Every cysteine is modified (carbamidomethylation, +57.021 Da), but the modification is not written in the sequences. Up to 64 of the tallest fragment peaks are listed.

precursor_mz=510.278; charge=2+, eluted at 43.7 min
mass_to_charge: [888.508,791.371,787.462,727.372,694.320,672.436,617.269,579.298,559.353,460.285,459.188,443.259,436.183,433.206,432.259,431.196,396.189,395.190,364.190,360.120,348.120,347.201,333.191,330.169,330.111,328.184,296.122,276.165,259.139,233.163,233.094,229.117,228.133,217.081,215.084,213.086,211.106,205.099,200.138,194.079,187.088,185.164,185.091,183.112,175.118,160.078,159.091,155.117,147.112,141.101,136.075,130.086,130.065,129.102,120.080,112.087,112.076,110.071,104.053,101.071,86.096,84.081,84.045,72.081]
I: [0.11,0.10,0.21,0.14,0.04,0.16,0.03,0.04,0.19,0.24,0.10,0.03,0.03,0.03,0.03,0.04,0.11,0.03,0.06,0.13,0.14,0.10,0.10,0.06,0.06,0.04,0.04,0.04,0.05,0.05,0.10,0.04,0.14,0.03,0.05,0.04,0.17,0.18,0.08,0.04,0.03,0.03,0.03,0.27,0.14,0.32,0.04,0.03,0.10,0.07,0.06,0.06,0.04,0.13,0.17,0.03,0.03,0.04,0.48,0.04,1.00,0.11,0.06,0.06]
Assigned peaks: [(175.118, "y1 +R"), (276.165, "y2 +T"), (347.201, "y3 +A"), (460.285, "y4 +L"), (559.353, "y5 +V"), (672.436, "y6 +L"), (787.462, "y7 +D"), (888.508, "y8 +T"), (233.094, "b2 +MT"), (348.120, "b3 +D"), (259.139, "y2-17"), (443.259, "y4-17"), (215.084, "b2-18"), (330.111, "b3-18"), (205.099, "a2"), (217.081, "int TD"), (229.117, "int DL"), (328.184, "int DLV"), (72.081, "imm(V)"), (86.096, "imm(L/I)"), (104.053, "imm(M)"), (112.087, "imm(R-17)")]
Putative peptide: MTDLVLATR [0.99]
Mods: none
Molecular formula: C43H78N12O14S
Monoisotopic mass: 1018.5481 Da
Matched intensity: 52%
Backbone bonds with an ion: 8 of 8
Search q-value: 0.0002
Observed mass: 1018.541 Da
Residues the ladder does not order: none

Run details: Sample species: Nitrospira moscoviensis. Protease for the digest: trypsin. Tandem mass spectra were obtained on Q Exactive.